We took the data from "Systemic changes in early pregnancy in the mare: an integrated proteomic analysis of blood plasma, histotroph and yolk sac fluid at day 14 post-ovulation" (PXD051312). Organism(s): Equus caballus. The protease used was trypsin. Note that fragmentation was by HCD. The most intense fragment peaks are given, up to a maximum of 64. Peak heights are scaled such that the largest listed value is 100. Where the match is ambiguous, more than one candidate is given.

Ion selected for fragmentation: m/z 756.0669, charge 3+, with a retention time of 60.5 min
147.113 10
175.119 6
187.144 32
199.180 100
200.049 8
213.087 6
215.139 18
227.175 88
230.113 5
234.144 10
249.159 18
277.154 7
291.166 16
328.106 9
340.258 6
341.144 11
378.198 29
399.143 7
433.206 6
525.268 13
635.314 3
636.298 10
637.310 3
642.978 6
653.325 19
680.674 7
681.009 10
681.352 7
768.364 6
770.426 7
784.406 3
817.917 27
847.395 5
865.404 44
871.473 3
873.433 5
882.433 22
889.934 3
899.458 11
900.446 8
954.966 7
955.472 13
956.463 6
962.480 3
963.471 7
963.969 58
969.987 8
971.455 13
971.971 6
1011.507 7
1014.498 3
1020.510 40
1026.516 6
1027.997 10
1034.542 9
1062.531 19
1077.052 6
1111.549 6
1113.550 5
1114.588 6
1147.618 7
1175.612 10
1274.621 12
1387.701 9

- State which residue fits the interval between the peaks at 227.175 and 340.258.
  The gap is 113.083, which matches leucine or isoleucine (L/I), residue mass 113.084.

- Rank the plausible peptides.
  1) LLIYEGNKRASGVPDQFSGSK, 0.99

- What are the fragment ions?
  147.11 y1; 234.14 y2; 291.17 y3; 378.20 y4; 525.27 y5; 653.33 y6; 865.40 y8; 433.21 y8 2+; 817.92 y16 2+; 882.43 y17 2+; 963.97 y18 2+; 642.98 y18 3+; 1020.51 y19 2+; 680.67 y19 3+; 1077.05 y20 2+; 227.18 b2; 340.26 b3; 871.47 b16 2+; 635.31 y6-H2O; 636.30 y6-NH3; 847.40 y8-H2O; 873.43 y17-H2O 2+; 954.97 y18-H2O 2+; 1011.51 y19-H2O 2+; 199.18 a2; 213.09 int. PD; 249.16 int. IY-CO; 277.15 int. IY; 341.14 int. PDQ; 681.01 y19 3+ isotope; 955.47 y18-H2O 2+ isotope